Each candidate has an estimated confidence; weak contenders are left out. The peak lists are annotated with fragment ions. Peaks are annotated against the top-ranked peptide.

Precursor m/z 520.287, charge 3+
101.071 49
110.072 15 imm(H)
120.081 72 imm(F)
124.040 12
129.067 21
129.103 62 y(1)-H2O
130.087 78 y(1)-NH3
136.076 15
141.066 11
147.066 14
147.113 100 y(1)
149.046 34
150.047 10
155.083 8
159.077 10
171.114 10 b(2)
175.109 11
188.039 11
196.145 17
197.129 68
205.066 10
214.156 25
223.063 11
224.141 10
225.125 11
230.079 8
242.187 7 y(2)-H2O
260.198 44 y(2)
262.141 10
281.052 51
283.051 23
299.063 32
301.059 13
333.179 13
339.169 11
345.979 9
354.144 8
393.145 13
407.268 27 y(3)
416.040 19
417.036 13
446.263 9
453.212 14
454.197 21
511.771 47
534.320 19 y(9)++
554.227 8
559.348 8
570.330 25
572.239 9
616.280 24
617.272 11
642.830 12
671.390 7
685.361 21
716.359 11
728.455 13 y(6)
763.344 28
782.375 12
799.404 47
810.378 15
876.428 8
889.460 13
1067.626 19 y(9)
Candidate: IGM(ox)SSPELHAIFLK
Probability: 90%
Could also be: none close
Formula: C71H115N17O20S
Calculated monoisotopic mass: 1557.8225 Da
Cleavages seen: 6 of 13
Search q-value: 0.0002
Protein: Uncharacterized ABC transporter ATP-binding protein YDR061W (YDR061W, Q12298)
Residues: 385-398
Observed mass: 1557.839 Da
Residues whose order the peaks leave open: I1-G2, M3-S5, P6-L8, H9-I11

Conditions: Origin (species): Saccharomyces cerevisiae. Recorded for this sample: material: mitochondria; genotype: wild type; method: Orbitrap Exploris 480, DDA positive mode. Proteolysis: trypsin. For these spectra the fragmentation method was HCD.